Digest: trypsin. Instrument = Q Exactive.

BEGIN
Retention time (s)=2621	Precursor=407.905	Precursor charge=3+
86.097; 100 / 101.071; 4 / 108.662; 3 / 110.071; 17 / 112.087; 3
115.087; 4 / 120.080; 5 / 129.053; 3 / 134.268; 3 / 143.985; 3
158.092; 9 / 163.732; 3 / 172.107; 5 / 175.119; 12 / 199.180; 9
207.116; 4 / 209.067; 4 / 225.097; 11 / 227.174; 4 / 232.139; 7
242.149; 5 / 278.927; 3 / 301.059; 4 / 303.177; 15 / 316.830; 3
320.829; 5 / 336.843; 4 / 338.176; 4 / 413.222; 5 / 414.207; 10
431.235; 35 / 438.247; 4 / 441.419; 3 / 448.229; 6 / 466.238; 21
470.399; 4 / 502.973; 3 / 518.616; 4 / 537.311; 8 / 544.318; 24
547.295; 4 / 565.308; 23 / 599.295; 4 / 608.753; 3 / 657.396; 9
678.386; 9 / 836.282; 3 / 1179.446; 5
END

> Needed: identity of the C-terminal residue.
R (arginine).

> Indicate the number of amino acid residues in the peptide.
Peptide length = 12 residues.

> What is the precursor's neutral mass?
Evaluating 3 × (m/z − 1.00728) gives 1220.693 Da.

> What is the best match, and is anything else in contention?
{"HSLGAVLLQAGR": "near certain"}

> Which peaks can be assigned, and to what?
| m/z | ion |
|---|---|
| 175.119 | y1 |
| 232.139 | y2 |
| 303.177 | y3 |
| 431.235 | y4 |
| 544.318 | y5 |
| 657.396 | y6 |
| 225.097 | b2 |
| 466.238 | b5 |
| 565.308 | b6 |
| 678.386 | b7 |
| 158.092 | y1-NH3 |
| 413.222 | y4-H2O |
| 414.207 | y4-NH3 |
| 448.229 | b5-H2O |
| 547.295 | b6-H2O |
| 438.247 | a5 |
| 537.311 | a6 |
| 199.180 | int. LL-CO |
| 227.174 | int. LL |
| 242.149 | int. LQ |
| 86.097 | L/I immonium |
| 101.071 | Q immonium |
| 110.071 | H immonium |
| 112.087 | R-NH3 immonium |

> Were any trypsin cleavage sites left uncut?
Zero.

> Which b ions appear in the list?
b2, b5, b6 and b7.

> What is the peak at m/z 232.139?
Peak at m/z 232.139, assigned y2: the last 2 residues (GR), charge 1+.